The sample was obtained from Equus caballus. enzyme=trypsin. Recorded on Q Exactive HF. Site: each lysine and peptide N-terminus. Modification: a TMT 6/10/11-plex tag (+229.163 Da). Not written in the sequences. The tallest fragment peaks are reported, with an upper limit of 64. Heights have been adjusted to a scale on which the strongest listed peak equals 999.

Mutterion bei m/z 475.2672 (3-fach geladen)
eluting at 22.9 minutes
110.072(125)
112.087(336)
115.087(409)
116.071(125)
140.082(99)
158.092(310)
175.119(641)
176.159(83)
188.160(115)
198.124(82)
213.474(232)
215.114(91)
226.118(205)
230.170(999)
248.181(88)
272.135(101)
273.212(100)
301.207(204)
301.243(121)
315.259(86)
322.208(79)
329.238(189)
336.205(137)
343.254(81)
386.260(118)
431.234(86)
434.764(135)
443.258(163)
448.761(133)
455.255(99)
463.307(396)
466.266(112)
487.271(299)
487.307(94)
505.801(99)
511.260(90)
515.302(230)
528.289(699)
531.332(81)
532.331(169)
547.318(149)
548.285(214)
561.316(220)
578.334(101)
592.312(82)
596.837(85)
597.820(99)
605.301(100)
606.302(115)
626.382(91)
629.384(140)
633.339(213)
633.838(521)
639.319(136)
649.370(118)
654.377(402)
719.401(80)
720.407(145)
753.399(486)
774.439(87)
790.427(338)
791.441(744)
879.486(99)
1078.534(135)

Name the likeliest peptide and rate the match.
#1 VGERPQPQAGR (very strong)

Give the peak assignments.
imm. R-NH3 = 112.087 | y1-NH3 = 158.092 | y1 = 175.119 | y2-NH3 = 215.114 | whole tag = 230.170 | a1 = 301.243 | b1 = 329.238 | b4^2 = 336.205 | b2 = 386.260 | y4 = 431.234 | b6^2 = 448.761 | y8^2 = 455.255 | a3 = 487.307 | y5-NH3 = 511.260 | b3 = 515.302 | y5 = 528.289 | y10^2 = 548.285 | b8^2 = 561.316 | b9^2 = 596.837 | y6-NH3 = 639.319 | b4-NH3 = 654.377 | y7 = 753.399 | b6-NH3 = 879.486 | y10-NH3 = 1078.534